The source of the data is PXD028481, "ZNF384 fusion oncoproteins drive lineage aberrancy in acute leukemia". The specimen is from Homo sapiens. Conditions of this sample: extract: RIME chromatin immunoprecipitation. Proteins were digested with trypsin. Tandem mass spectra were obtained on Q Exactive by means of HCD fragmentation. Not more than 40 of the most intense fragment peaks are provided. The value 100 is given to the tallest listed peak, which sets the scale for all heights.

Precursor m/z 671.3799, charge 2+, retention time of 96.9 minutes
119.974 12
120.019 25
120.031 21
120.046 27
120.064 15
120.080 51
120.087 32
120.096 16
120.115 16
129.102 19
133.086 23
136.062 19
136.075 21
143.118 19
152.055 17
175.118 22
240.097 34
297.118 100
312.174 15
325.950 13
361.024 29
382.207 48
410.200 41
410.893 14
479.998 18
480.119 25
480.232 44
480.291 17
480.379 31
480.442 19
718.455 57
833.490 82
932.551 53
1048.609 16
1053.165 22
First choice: (pyro)-QQGLVDGLFLLR
ID confidence: 0.99
Modifications: cyclisation to pyroglutamate on the N-terminus
Theoretical neutral mass: 1340.7452 Da
Mass error: +0.0 ppm
Explained intensity: 47%
Bonds covered: 6 of 11
Order taken from the database: Q1-Q2, G7-L11
Annotated peaks:
119.974 12 ?
120.019 25 ?
120.031 21 ?
120.046 27 ?
120.064 15 ?
120.080 51 immonium F
120.087 32 ?
120.096 16 ?
120.115 16 ?
129.102 19 ?
133.086 23 ?
136.062 19 ?
136.075 21 ?
143.118 19 ?
152.055 17 ?
175.118 22 y1
240.097 34 b2
297.118 100 b3
312.174 15 ?
325.950 13 ?
361.024 29 ?
382.207 48 a4
410.200 41 b4
410.893 14 ?
479.998 18 ?
480.119 25 ?
480.232 44 ?
480.291 17 ?
480.379 31 ?
480.442 19 ?
718.455 57 y6
833.490 82 y7
932.551 53 y8
1048.609 16 ?
1053.165 22 ?